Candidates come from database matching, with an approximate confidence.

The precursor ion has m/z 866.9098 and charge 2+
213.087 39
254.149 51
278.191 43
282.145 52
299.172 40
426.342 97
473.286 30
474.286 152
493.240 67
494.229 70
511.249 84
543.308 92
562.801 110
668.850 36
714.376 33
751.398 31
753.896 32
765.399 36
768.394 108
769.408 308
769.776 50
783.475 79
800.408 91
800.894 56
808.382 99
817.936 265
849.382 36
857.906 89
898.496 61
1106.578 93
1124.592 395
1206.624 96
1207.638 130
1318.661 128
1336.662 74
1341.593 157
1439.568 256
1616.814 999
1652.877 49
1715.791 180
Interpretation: QGIET(ph)PEDQNDLR(+6)K(+4)
Match probability: 99%
Modified residues: phosphorylation on T5, a heavy SILAC label on R13 and a SILAC label on K14
Elemental formula: C61[13C]6H108[2H]4N21O30P
Protein match: Splicing factor 1 (SF1, Q15637)
Protein positions: 228-241
Observed mass: 1731.805 Da
Fragment annotation: 426.34 (y3), 783.48 (y6), 898.50 (y7), 1124.59 (y9), 562.80 (y9^2), 299.17 (b3), 1106.58 (y9-H2O), 1207.64 (y10-H3PO4), 1336.66 (y11-H3PO4), 753.90 (y13-H3PO4^2), 282.15 (b3-NH3), 511.25 (b5-H3PO4), 857.91 (parent-H2O^2)

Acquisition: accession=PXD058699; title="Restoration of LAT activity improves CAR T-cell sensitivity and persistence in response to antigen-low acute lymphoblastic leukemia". The sample is from Homo sapiens. The proteins had been digested by trypsin. The measurements were made on Q Exactive HF-X. Multiply charged fragments may be listed at their singly charged m/z, since the data were charge-deconvoluted.